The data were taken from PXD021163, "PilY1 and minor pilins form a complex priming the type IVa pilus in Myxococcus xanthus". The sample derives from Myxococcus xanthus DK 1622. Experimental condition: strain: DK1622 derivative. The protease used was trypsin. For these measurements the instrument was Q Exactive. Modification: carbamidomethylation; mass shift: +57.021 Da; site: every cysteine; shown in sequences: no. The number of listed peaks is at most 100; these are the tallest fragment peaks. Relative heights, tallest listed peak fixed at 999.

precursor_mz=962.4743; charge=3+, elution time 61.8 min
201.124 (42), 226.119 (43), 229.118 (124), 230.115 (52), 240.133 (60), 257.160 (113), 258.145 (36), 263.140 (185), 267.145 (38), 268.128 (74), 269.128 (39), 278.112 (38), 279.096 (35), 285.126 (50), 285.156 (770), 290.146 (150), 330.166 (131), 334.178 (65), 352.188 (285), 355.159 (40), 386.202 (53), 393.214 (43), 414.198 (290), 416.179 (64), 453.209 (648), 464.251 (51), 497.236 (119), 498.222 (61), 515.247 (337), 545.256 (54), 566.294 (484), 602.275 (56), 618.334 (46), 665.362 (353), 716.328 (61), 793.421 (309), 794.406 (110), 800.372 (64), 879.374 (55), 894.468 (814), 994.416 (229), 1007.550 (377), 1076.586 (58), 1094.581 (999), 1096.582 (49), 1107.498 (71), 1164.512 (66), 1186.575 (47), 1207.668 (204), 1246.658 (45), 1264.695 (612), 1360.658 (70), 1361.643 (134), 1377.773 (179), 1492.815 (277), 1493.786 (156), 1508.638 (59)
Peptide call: NAVETPSTSTQNYDLGLSLTQVIYDR
Certainty: 99%
Modified residues: none; Theoretical neutral mass: 2884.4090 Da; Mass error: -2.8 ppm; Share of listed intensity explained: 76%; Cleavages seen: 15 of 25; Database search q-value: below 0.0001; Protein's organism: Myxococcus xanthus; Observed mass: 2884.401 Da; Order not fixed by the main ion series: N1-V3, P6-T8, S9-D14, D25-R26
Fragment assignments:
y9 1094.581
y7 894.468
b3 285.156
y3 453.209
y11 1264.695
y4 566.294
y8 1007.550
y5 665.362
b5 515.247
y6 793.421
b4 414.198
y10 1207.668
y12 1377.773
y2 290.146
internal-VET 330.166
internal-VE 229.118
b5-H2O 497.236
a3 257.160
b3-NH3 268.128
b8 800.372
b5-NH3 498.222
internal-GLS-H2O 240.133
b14 1508.638
internal-PSTSTQ 602.275
a4 386.202
internal-TQ 230.115
internal-LS 201.124
internal-NY 278.112
b3-H2O 267.145
internal-GLS 258.145
internal-YD 279.096